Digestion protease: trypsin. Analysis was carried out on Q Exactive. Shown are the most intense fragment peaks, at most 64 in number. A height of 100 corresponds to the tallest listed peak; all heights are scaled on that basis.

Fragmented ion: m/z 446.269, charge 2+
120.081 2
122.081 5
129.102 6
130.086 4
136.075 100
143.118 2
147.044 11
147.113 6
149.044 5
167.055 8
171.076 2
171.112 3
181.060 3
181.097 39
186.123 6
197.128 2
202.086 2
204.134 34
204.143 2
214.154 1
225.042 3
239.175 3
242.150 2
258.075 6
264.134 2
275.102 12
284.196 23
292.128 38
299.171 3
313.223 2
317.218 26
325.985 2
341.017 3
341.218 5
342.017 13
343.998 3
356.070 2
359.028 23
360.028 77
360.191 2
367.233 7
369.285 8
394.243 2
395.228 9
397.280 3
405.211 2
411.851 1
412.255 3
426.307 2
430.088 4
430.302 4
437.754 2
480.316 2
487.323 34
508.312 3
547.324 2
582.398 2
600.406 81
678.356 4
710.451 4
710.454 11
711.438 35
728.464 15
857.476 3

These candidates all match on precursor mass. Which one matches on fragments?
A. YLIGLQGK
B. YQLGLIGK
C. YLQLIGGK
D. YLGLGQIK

B, YQLGLIGK. The counts of b and y ions that match are 3 for A, 9 for B, 5 for C and 2 for D.

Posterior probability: 99%
Peak annotations: 136.075 Y immonium, 600.406 y6, 292.128 b2, 711.438 y7-17, 204.134 y2, 487.323 y5, 317.218 y3, 284.196 internal LGL, 728.464 y7, 275.102 b2-17, 147.113 y1, 129.102 y1-18, 186.123 y2-18, 341.218 internal GLIG, 430.302 y4, 130.086 y1-17, 397.280 internal LGLI, 412.255 internal QLGL, 171.112 internal LG, 299.171 internal QLG, 405.211 b3, 264.134 a2, 143.118 internal LG-28, 437.754 parent-17^2, 242.150 internal QL, 214.154 internal QL-28